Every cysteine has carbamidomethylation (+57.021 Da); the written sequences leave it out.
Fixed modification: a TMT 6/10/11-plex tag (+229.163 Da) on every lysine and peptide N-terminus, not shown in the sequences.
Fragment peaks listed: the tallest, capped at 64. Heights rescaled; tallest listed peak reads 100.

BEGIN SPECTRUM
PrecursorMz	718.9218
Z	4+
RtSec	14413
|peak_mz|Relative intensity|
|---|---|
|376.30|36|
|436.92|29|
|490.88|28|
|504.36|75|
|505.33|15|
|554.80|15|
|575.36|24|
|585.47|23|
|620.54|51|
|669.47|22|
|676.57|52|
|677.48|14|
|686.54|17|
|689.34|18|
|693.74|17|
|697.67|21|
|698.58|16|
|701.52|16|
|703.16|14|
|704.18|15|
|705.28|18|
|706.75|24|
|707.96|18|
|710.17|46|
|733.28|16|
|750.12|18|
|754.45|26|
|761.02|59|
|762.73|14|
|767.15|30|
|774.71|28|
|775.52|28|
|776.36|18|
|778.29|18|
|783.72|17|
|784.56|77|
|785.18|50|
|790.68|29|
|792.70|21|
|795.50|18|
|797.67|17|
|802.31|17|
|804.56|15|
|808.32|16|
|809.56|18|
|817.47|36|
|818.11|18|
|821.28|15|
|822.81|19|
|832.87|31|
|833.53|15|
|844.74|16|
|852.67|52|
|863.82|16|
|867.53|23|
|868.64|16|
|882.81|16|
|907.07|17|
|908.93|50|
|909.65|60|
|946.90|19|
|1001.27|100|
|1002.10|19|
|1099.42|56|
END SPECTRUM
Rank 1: LPAGDALLQMITIHLPSPVTAQK (prob. 0.99)
Modified residues: only the fixed ones; Explained intensity: 40%; Cleavages seen: 12 of 22; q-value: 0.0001; Source protein: Elongation factor 2 (Eef2, P05197); Protein positions: 344-366; Species: Rattus norvegicus; Measured neutral mass: 2871.658 Da; Cleavage: one end was not made by the enzyme
Ions assigned: y1 = 376.30, y6++ = 436.92, y2 = 504.36, y2 isotope = 505.33, y3 = 575.36, y9++ = 585.47, y4 = 676.57, y4 isotope = 677.48, b6 = 754.45, y12++ = 761.02, y5 = 775.52, y13++ = 817.47, b14++ = 852.67, b7 = 867.53, b7 isotope = 868.64, b15++ = 908.93, b17++ = 1001.27, b19++ = 1099.42

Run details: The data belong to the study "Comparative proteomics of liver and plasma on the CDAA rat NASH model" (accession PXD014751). The origin of the sample is Rattus norvegicus. Experimental condition: strain: Han Wistar (RjHan:WI); time: 12 weeks on diet; diet: CDAA and CSAA animals mixed in one TMT plex. Digestion enzyme: trypsin. The mass spectrometer used was Orbitrap Fusion Lumos, with CID as the fragmentation method. Fragment m/z values are accurate only to about 0.5.